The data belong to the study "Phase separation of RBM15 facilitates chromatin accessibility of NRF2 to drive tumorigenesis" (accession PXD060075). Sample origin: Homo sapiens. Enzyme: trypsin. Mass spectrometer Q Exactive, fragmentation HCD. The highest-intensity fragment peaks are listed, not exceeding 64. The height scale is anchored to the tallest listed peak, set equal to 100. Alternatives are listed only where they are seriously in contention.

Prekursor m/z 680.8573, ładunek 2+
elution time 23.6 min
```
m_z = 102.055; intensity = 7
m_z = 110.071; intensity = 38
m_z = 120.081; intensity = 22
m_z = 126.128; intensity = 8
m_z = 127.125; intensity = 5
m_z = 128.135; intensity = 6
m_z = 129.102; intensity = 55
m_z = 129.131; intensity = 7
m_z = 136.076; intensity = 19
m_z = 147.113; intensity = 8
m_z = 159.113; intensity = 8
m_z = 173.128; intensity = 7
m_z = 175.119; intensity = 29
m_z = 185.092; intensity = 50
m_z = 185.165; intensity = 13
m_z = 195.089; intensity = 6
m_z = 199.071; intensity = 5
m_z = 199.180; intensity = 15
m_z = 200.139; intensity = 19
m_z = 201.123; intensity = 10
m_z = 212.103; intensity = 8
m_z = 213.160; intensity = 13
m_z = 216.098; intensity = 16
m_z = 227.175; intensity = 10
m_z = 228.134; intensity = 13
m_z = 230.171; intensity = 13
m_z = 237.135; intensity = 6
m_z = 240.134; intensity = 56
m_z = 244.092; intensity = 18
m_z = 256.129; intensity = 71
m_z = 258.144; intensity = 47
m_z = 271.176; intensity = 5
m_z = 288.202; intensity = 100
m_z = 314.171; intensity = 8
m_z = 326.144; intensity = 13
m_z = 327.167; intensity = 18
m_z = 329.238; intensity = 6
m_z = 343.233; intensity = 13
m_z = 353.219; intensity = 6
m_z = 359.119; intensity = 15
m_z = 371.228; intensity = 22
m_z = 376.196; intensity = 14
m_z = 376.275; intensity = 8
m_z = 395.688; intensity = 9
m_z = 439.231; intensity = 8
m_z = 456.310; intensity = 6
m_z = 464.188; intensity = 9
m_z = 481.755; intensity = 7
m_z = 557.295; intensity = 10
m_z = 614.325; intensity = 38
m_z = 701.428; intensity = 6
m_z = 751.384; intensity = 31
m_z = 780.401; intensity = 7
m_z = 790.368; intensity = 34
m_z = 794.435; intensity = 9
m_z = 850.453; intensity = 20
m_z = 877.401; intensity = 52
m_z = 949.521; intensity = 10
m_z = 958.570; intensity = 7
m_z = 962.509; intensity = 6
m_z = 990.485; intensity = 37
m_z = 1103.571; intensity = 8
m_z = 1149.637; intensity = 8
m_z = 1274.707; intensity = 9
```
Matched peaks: 175.119: y1; 790.368: y6; 395.688: y6²⁺; 877.401: y7; 990.485: y8; 1103.571: y9; 258.144: b3; 371.228: b4; 240.134: b3-H2O; 353.219: b4-H2O; 343.233: a4
First choice: GSIIISPC[Carbamidomethyl]VVC[Carbamidomethyl]R (fairly high)
Chemical formula: C57H101N17O17S2 | Error: -0.2 ppm | Intensity explained: 27% | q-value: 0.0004 | Protein match: DnaJ homolog subfamily A member 3, mitochondrial (DNAJA3, Q96EY1) | Residues: 282-293 | Organism: Homo sapiens | Precursor neutral mass: 1359.700 Da